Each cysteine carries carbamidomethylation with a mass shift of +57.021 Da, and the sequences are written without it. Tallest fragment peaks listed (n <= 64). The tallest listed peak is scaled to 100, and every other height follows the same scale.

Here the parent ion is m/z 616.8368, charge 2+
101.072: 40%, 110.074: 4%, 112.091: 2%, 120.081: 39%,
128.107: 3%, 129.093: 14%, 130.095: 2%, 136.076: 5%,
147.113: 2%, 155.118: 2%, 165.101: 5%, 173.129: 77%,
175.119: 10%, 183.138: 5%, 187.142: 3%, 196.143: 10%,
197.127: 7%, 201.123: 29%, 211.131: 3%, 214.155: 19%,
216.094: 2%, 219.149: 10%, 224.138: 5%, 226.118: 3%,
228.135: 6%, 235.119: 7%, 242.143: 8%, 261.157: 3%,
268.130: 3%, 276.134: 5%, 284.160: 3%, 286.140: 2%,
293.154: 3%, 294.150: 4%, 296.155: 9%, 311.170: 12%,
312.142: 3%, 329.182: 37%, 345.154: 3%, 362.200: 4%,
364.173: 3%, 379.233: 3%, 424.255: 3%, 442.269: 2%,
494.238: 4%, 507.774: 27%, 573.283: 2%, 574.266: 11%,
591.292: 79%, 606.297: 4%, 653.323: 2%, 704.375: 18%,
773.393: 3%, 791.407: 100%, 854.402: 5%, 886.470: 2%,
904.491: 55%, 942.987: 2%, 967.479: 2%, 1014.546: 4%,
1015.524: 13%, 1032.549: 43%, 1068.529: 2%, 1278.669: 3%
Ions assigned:
175.119 y1 +R
494.238 y4 +STM
591.292 y5 +P
704.375 y6 +L
791.407 y7 +S
904.491 y8 +I
1032.549 y9 +Q
201.123 b2 +TV
329.182 b3 +Q
442.269 b4 +I
573.283 y5-H2O
574.266 y5-NH3
773.393 y7-H2O
1014.546 y9-H2O
1015.524 y9-NH3
507.774 y9-H2O 2+
311.170 b3-H2O
424.255 b4-H2O
173.129 a2
228.135 VQ internal
268.130 PST-H2O internal
286.140 PST internal
101.072 Imm-Q
Likeliest peptide: TVQISLPSTMR
Certainty: almost certain, 99%
Lower-ranked matches: none in contention
PTMs: none
Matched intensity: 72%
Cleavages seen: 7 of 10
Protein match: Carbonic anhydrase 6 (CA6, P23280)
Precursor neutral mass: 1231.659 Da
Specificity: one end was not made by the enzyme

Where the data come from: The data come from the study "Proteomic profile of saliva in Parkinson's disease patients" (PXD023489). Source organism: Homo sapiens. Sample conditions: material: saliva. The digestion used trypsin. Mass spectrometer used: Q Exactive.